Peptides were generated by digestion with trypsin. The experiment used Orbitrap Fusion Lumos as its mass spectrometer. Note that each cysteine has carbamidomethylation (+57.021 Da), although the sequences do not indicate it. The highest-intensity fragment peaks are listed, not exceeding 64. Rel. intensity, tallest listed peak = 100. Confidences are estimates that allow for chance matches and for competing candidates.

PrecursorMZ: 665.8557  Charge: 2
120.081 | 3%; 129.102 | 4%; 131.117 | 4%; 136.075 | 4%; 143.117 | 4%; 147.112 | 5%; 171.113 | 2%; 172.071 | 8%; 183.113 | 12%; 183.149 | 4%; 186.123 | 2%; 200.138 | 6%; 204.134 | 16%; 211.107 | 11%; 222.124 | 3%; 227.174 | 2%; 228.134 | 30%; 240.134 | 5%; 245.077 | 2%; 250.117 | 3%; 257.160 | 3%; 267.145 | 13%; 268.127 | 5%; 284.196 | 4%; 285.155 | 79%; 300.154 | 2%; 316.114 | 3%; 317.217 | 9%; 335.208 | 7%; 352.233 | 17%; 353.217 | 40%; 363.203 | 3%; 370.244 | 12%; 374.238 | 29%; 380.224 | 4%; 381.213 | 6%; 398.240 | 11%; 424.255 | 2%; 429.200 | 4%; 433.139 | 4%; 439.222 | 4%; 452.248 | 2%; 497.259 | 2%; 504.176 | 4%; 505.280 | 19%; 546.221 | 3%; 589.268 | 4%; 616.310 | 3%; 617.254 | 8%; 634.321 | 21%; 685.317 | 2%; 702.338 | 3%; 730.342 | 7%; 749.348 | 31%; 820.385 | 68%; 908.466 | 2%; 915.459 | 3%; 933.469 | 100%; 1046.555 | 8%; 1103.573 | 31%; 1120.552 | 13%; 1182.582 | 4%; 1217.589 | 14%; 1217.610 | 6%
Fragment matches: 129.102 = y1-H2O, 143.117 = internal GI-CO, 147.112 = y1, 171.113 = internal GI, 172.071 = internal NG, 186.123 = y2-H2O, 200.138 = a2, 204.134 = y2, 211.107 = b2-NH3, 227.174 = internal IL, 228.134 = b2, 245.077 = internal DE, 257.160 = a3, 267.145 = b3-H2O, 268.127 = b3-NH3, 284.196 = internal GIL, 285.155 = b3, 300.154 = internal LAD, 316.114 = internal ADE, 317.217 = y3, 370.244 = a4, 374.238 = y4, 380.224 = b4-H2O, 381.213 = b4-NH3, 398.240 = b4, 429.200 = internal LADE, 433.139 = internal DEMG, 505.280 = y5, 616.310 = y6-H2O, 634.321 = y6, 749.348 = y7, 820.385 = y8, 915.459 = y9-H2O, 933.469 = y9, 1046.555 = y10, 1103.573 = y11, 1217.610 = y12
Peptide candidates: {"LNGILADEMGLGK": "50%", "INGILADEMGLGK": "50%"}
These differ only by I and L, which have the same mass.